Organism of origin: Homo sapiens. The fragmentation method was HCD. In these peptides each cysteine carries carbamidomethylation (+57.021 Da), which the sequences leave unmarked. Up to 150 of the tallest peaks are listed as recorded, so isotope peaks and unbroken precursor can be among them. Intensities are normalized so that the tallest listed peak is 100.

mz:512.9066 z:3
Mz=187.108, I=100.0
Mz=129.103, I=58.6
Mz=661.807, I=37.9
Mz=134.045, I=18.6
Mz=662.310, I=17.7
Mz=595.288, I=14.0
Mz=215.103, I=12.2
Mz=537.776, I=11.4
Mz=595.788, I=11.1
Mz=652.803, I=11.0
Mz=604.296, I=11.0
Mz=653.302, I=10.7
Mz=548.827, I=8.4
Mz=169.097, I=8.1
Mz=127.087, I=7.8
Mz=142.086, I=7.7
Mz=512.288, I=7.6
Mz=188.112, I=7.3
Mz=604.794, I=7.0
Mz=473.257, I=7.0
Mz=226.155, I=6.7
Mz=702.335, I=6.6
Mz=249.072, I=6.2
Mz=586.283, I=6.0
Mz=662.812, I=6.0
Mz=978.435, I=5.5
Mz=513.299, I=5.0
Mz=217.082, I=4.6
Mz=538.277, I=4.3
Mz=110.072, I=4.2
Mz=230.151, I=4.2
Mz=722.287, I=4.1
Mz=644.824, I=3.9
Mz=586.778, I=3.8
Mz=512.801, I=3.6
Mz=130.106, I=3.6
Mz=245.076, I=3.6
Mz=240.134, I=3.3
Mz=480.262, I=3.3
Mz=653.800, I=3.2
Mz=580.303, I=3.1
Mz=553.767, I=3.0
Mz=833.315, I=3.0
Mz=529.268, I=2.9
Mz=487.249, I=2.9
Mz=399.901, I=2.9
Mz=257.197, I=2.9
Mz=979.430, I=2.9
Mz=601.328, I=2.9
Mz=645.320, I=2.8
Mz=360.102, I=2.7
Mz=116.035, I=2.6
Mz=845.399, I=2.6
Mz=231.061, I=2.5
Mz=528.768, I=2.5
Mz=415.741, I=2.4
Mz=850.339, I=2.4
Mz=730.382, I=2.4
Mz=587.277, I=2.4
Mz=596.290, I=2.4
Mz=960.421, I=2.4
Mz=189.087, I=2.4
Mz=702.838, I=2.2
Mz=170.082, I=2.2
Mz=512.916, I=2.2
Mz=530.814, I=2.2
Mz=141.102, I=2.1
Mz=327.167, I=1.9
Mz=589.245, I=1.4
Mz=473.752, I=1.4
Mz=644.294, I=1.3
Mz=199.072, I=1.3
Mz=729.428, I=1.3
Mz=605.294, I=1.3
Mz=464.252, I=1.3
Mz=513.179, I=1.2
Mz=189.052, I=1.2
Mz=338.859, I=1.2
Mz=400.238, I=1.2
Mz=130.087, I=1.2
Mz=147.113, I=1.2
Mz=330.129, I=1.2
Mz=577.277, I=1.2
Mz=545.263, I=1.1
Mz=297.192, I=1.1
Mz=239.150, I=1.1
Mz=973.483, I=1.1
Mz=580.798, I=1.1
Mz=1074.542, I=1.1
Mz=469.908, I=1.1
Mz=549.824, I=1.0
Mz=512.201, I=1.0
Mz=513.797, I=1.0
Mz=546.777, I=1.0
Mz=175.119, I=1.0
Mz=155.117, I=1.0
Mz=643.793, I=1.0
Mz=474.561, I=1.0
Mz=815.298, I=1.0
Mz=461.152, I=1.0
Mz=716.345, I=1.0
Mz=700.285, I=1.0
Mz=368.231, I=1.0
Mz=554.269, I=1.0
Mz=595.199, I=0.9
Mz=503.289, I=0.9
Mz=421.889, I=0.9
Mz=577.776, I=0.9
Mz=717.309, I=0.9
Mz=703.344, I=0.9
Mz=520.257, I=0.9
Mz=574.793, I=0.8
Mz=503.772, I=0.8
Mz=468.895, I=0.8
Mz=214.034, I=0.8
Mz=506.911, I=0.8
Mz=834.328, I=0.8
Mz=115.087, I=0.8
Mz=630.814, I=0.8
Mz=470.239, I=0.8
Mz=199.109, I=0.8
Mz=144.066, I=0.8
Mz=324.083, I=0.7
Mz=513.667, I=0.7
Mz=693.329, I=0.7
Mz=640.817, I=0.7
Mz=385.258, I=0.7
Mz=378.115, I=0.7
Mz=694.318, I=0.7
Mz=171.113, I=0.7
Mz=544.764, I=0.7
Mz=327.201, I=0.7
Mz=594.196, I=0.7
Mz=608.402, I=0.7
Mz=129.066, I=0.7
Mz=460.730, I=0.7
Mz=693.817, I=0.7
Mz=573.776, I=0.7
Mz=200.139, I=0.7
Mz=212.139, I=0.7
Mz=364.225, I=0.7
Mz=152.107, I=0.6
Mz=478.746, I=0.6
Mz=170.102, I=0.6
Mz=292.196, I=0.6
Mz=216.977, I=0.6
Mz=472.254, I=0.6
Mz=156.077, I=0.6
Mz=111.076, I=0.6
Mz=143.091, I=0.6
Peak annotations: 134.05 -> y1 +D | 249.07 -> y2 +D | 378.12 -> y3 +E | 594.20 -> y5 +TD | 722.29 -> y6 +K | 850.34 -> y7 +Q | 978.44 -> y8 +K | 553.77 -> y9(2+) +K | 604.30 -> y10(2+) +T | 661.81 -> y11(2+) +D | 474.56 -> y12(3+) +V | 215.10 -> b2 +DV | 330.13 -> b3 +D | 580.30 -> b10(2+) | 644.82 -> b11(2+) +E | 702.34 -> b12(2+) +D | 116.04 -> y1-H2O | 231.06 -> y2-H2O | 360.10 -> y3-H2O | 833.32 -> y7-NH3 | 960.42 -> y8-H2O | 544.76 -> y9-H2O(2+) | 545.26 -> y9-NH3(2+) | 595.29 -> y10-H2O(2+) | 652.80 -> y11-H2O(2+) | 693.33 -> b12-H2O(2+) | 693.82 -> b12-NH3(2+) | 187.11 -> a2 | 189.09 -> internal DT-CO | 199.07 -> internal DT-H2O | 212.14 -> internal TK-H2O | 217.08 -> internal DT | 230.15 -> internal TK | 245.08 -> internal DE | 257.20 -> internal KK | 385.26 -> internal KKQ | 461.15 -> internal TDED | 188.11 -> a2 13C | 554.27 -> y9(2+) 13C | 595.79 -> y10-H2O(2+) 13C | 596.29 -> y10-H2O(2+) 13C2 | 604.79 -> y10(2+) 13C | 605.29 -> y10(2+) 13C2 | 645.32 -> b11(2+) 13C | 653.30 -> y11-H2O(2+) 13C | 653.80 -> y11-H2O(2+) 13C2 | 662.31 -> y11(2+) 13C | 662.81 -> y11(2+) 13C2 | 694.32 -> b12-NH3(2+) 13C | 702.84 -> b12(2+) 13C | 703.34 -> b12(2+) 13C2 | 979.43 -> y8 13C
Potential peptides:
* DVDTKKQKTDEDD (high)
Elemental formula: C61H101N17O29 | Share of listed intensity explained: 58% | Taxon: Homo sapiens